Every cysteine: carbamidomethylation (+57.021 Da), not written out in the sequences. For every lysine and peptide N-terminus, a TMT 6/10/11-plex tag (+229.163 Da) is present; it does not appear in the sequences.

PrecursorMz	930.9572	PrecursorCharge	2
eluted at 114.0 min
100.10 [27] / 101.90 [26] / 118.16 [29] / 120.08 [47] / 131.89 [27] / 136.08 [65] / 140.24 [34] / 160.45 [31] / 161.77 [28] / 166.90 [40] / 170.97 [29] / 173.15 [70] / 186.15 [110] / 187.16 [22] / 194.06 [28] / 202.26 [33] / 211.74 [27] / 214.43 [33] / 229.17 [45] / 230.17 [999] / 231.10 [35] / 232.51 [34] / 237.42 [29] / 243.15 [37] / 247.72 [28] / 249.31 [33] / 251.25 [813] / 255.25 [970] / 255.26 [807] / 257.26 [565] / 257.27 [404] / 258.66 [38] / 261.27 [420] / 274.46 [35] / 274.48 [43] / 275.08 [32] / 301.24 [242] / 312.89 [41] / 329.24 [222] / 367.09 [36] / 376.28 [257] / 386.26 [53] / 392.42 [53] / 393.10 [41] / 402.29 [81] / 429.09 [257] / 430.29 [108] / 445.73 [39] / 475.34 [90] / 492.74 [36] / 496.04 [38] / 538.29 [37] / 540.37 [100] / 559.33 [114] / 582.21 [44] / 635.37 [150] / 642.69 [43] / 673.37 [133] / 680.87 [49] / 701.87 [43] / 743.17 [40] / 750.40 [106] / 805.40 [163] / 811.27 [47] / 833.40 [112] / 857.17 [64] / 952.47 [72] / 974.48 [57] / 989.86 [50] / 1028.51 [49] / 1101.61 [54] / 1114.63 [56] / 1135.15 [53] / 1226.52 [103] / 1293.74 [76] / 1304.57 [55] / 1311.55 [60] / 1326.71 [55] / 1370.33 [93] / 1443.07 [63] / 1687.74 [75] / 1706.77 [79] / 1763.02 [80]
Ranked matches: {"VTENCFMDCVK": "99%"}
PTMs: only the fixed ones
Protein match: Mitochondrial import inner membrane translocase subunit (A0A3Q2CLT9)
Protein positions: 24-34
Protein's organism: Cyprinodon variegatus
Measured neutral mass: 1859.900 Da
Peak labels: 120.08 imm F | 230.17 whole tag | 301.24 a1 | 329.24 b1 | 376.28 y1 | 402.29 a2 | 430.29 b2 | 475.34 y2 | 559.33 b3 | 635.37 y3 | 673.37 b4 | 750.40 y4 | 805.40 a5 | 833.40 b5 | 1028.51 y6 | 1226.52 b8

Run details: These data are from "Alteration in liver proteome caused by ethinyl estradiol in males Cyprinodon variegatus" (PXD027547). Sample species: Cyprinodon variegatus. Digested with trypsin. The experiment used LTQ Orbitrap Elite as its mass spectrometer.